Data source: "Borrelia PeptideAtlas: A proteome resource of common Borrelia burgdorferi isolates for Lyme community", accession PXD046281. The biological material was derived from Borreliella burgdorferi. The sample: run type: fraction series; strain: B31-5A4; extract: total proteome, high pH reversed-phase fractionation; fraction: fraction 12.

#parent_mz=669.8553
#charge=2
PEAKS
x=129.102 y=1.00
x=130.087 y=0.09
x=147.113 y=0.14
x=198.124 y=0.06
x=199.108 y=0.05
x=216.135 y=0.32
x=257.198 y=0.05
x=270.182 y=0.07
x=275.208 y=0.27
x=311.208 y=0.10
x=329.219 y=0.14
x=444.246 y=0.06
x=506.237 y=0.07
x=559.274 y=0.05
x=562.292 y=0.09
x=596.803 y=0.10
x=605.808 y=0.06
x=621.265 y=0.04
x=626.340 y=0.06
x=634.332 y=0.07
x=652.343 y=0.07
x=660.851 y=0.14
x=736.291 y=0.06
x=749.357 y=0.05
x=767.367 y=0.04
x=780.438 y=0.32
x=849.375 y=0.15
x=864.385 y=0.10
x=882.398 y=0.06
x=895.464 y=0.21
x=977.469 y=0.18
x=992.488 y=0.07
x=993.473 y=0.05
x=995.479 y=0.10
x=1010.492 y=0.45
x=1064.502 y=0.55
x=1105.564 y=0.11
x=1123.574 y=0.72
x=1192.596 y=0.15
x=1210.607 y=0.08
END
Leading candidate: unidentified
Neutral mass: 1337.696 Da